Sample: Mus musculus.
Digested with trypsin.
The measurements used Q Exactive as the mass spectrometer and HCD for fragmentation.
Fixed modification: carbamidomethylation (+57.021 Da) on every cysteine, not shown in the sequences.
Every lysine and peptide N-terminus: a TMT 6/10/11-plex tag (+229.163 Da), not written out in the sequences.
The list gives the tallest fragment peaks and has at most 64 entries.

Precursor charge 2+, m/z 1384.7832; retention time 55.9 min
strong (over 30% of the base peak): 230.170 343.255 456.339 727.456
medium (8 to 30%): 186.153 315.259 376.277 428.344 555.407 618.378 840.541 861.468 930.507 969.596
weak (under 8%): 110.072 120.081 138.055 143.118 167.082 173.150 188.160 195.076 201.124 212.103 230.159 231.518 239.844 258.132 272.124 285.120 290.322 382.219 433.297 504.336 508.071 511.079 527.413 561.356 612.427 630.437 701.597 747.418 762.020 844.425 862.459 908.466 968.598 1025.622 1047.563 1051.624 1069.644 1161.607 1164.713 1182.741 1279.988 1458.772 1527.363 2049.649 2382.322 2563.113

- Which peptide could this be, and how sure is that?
  LLVGDIQTIQPSLNSVNEGGQK (near certain, 99%)

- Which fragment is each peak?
  y1 376.277
y2 504.336
y3 561.356
y4 618.378
y5 747.418
y6 861.468
y8 1047.563
y9 1161.607
y12 1458.772
b1 343.255
b2 456.339
b3 555.407
b4 612.427
b5 727.456
b6 840.541
b7 968.598
b8 1069.644
b9 1182.741
b9-H2O 1164.713
a1 315.259
a2 428.344
a3 527.413
int. SL 201.124
int. VGD 272.124
intact tag 230.170
b7 M+1 969.596

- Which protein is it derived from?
  Dystrophin (Dmd, P11531), residues 1095 to 1116 (other genes whose proteins hold it: 1).

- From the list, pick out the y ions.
  y1, y2, y3, y4, y5, y6, y8, y9 and y12.

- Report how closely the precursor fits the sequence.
  theoretical_mz=1384.7816; error=+1.2 ppm.